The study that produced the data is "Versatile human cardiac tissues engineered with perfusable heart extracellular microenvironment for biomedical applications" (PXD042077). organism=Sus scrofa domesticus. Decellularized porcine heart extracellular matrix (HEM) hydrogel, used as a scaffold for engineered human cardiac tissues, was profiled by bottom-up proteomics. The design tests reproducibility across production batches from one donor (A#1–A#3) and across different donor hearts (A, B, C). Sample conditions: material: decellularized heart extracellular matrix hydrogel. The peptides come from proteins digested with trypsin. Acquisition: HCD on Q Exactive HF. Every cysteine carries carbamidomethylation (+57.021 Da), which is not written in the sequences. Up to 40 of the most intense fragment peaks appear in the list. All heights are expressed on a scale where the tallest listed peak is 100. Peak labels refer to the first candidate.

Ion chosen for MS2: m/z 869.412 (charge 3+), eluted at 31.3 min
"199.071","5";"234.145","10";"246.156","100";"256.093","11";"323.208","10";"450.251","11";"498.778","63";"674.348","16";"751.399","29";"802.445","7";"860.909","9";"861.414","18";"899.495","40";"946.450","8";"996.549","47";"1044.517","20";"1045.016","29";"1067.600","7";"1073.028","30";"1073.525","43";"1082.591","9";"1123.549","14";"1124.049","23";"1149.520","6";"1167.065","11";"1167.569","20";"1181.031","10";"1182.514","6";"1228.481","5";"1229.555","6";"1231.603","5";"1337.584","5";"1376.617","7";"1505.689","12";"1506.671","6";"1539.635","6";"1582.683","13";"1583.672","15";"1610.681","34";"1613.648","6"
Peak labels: 246.156 [y2]; 498.778 [y9++]; 996.549 [y9]; 1073.525 [y19++ iso1]; 899.495 [y8]; 1610.681 [b15]; 1073.028 [y19++]; 1045.016 [y18++ iso1]; 1124.049 [y20++ iso1]; 1167.569 [y21++ iso1]; 1044.517 [y18++]; 674.348 [y6]; 1583.672 [a15 iso1]; 1123.549 [y20++]; 1582.683 [a15]; 256.093 [b3-H2O]; 450.251 [y8++]; 1167.065 [y21++]; 1181.031 [b22++]; 323.208 [int. PPK]; 946.450 [y16++]; 802.445 [y7]; 1539.635 [b14]
Proposed sequence: GSESTGPVTCRDEYAPPKAELDAR 99%
Modifications: only the fixed ones
Neutral mass: 2605.214 Da